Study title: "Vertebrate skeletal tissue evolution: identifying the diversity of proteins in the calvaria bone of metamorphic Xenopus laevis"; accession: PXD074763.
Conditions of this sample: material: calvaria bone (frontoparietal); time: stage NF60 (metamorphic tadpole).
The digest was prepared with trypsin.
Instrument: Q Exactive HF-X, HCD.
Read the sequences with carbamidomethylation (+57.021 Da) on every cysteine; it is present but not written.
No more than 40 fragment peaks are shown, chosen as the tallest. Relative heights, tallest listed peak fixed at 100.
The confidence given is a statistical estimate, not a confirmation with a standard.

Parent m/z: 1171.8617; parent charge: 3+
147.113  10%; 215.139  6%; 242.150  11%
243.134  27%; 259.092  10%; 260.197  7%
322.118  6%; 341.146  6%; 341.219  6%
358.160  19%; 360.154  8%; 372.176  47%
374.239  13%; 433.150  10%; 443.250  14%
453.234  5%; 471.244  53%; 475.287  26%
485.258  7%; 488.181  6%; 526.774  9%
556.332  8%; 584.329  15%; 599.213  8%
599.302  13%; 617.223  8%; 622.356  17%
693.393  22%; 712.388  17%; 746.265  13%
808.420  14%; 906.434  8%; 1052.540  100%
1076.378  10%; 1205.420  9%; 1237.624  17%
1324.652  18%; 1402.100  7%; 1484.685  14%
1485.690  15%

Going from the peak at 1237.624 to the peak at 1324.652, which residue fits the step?
Measured gap 87.028 versus residue mass 87.032: a match to serine (S).

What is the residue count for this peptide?
Number of residues: 30.

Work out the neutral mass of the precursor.
3512.563 Da, i.e. (m/z − 1.00728) × 3.

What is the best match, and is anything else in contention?
1) IEEVIQPDQM[Oxidation]EESQDELCSGQPFDAFTNIK (0.99)

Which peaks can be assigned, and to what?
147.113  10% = y1+; 215.139  6% = a2+; 242.150  11% = internal-IQ
243.134  27% = b2+; 259.092  10% = internal-EE; 260.197  7% = y2+
322.118  6% = ?; 341.146  6% = internal-QPD; 341.219  6% = internal-VIQ
358.160  19% = internal-EEV; 360.154  8% = internal-PFD; 372.176  47% = b3+
374.239  13% = y3+; 433.150  10% = internal-CSGQ; 443.250  14% = a4+
453.234  5% = b4-H2O+; 471.244  53% = b4+; 475.287  26% = y4+
485.258  7% = ?; 488.181  6% = internal-PDQM[Oxidation]; 526.774  9% = y9++
556.332  8% = a5+; 584.329  15% = b5+; 599.213  8% = ?
599.302  13% = ?; 617.223  8% = internal-PDQM[Oxidation]E; 622.356  17% = y5+
693.393  22% = y6+; 712.388  17% = b6+; 746.265  13% = internal-PDQM[Oxidation]EE
808.420  14% = y7+; 906.434  8% = ?; 1052.540  100% = ?
1076.378  10% = ?; 1205.420  9% = ?; 1237.624  17% = y11+
1324.652  18% = y12+; 1402.100  7% = ?; 1484.685  14% = y13+
1485.690  15% = y13+ M+1